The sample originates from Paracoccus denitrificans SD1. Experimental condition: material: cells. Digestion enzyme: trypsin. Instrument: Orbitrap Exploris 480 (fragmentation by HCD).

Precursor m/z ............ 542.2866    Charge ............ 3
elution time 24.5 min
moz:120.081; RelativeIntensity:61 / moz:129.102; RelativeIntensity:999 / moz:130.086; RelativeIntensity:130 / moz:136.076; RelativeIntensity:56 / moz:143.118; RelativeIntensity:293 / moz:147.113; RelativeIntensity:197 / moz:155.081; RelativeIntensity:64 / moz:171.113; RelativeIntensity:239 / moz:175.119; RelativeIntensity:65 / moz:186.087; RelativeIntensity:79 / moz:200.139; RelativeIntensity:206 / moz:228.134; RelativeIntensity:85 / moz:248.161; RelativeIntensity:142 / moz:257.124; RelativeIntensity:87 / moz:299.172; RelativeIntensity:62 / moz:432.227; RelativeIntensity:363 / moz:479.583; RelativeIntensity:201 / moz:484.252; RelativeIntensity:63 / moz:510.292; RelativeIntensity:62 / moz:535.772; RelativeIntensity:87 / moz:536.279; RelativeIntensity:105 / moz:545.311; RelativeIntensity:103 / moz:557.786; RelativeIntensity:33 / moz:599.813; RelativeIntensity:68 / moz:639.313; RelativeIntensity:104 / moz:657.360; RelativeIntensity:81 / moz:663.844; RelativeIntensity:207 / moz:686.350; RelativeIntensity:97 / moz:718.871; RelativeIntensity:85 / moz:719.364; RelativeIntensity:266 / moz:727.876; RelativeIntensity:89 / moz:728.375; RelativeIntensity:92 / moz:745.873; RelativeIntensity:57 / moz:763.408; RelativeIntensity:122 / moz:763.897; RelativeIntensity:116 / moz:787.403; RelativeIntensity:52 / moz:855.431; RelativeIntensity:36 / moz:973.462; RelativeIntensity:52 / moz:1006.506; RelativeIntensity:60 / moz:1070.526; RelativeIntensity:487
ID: VAQGAKPGEGGQLPGMK, probability 99%
Monoisotopic mass: 1623.8403 Da | Bonds covered: 9 of 16 | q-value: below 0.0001 | Protein match: Glutamate synthase [NADPH] large chain (Pden_0488, A1AZA6) | Position in protein: 965-981 | Taxon: Paracoccus denitrificans | Neutral mass: 1623.838 Da | Residues the ladder does not order: V1-A2, G4-A5, G8-E9, G10-Q12, P14-M16
Identified fragments: 129.102 is y1-H2O+ | 130.086 is y1-NH3+ | 143.118 is a2+ | 147.113 is y1+ | 155.081 is internal PG | 171.113 is b2+ | 186.087 is internal QG | 200.139 is internal AK | 257.124 is internal AQG | 299.172 is b3+ | 432.227 is y4+ | 535.772 is y11++ | 536.279 is parent-H2O+++ | 545.311 is y5+ | 599.813 is y12++ | 663.844 is y14++ | 718.871 is y15-H2O++ | 719.364 is y15-NH3++ | 727.876 is y15++ | 728.375 is y15++ 13C | 787.403 is y8+ | 973.462 is y10+ | 1070.526 is y11+